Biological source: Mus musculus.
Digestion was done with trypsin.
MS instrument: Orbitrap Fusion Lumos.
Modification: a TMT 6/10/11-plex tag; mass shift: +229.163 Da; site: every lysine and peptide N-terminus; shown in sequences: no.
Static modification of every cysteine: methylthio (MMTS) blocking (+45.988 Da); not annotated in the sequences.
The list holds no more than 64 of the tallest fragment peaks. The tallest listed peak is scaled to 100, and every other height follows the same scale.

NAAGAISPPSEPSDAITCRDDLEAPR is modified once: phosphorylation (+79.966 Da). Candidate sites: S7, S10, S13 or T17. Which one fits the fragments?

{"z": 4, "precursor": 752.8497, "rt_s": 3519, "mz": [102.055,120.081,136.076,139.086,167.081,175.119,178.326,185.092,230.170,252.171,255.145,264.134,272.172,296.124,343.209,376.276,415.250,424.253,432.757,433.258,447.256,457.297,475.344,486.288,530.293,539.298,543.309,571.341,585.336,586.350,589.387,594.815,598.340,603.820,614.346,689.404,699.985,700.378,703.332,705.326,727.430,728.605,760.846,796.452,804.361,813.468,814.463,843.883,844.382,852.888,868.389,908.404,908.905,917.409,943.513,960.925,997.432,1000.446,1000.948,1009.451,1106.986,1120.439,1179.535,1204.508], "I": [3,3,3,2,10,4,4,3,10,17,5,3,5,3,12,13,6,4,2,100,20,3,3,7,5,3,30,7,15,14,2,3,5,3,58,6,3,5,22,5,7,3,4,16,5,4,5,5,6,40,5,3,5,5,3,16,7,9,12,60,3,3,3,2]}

The signal assigned to y17 2+ at 960.925 and y18 2+ at 1009.451 is compatible with S7 and not with S10. A modification at S7 accounts for y15 2+ at 852.888, y17 2+ at 960.925 and y18 2+ at 1009.451, whereas one at S13 does not. ion(s): y12 2+ at 703.332, y15 2+ at 852.888 and y18 2+ at 1009.451 | fits: S7 | does not fit: T17. NAAGAIS(+79.97)PPSEPSDAITCRDDLEAPR, modified at S7.

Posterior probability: 90%
Other possibilities: NAAGAISPPS(+79.97)EPSDAITCRDDLEAPR (5%)
Fragment matches for the first candidate: imm E (102.055), PS-H2O internal (167.081), y1 (175.119), PS internal (185.092), tag ion (230.170), y2-NH3 (255.145), y2 (272.172), y3 (343.209), b2 (415.250), b3 (486.288), b4 (543.309), y5 (585.336), a5 (586.350), b5 (614.346), y12 2+ (703.332), b6 (727.430), y13 2+ (760.846), b7-H3PO4 (796.452), y14 2+ (804.361), y15-H2O 2+ (843.883), y15-NH3 2+ (844.382), y15 2+ (852.888), y16-H2O 2+ (908.404), y16-H2O 2+ iso1 (908.905), y16 2+ (917.409), y17 2+ (960.925), y18-H2O 2+ (1000.446), y18-NH3 2+ (1000.948), y18 2+ (1009.451), y10-NH3 (1204.508)